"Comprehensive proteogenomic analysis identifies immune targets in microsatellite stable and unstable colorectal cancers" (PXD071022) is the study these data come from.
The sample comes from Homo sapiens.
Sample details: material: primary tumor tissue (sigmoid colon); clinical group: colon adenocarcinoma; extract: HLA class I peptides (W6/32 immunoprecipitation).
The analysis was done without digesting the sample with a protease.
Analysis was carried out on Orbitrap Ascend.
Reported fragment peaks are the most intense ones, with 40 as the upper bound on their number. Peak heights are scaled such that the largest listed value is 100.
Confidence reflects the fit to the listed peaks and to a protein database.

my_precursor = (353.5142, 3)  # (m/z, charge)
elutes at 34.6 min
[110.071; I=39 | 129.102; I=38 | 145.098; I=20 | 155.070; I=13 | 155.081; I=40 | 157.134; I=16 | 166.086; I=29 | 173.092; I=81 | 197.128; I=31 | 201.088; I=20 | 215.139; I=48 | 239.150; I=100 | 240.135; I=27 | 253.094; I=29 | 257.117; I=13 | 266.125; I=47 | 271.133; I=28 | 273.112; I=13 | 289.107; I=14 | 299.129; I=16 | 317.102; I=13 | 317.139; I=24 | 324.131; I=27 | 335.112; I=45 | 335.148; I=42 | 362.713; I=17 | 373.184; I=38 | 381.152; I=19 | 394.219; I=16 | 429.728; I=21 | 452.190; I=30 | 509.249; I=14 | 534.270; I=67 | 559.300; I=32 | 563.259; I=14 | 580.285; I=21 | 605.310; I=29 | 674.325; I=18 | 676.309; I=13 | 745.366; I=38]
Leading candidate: AELADHQKF
ID confidence: near certain, 99%
Other contenders: -
Formula: C47H71N13O15; Theoretical neutral mass: 1057.5193 Da; Explained intensity: 35%; Backbone bonds with an ion: 5 of 8; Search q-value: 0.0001; Taxon: Homo sapiens
Labelled peaks: immonium H (110.071), y1 (166.086), a2 (173.092), b2 (201.088), int(ADH) (324.131), y6²⁺ (373.184), int(DHQ) (381.152), int(HQK) (394.219), y7²⁺ (429.728), int(ADHQ) (452.190), int(DHQK) (509.249), y4 (559.300), y5 (674.325), y6 (745.366)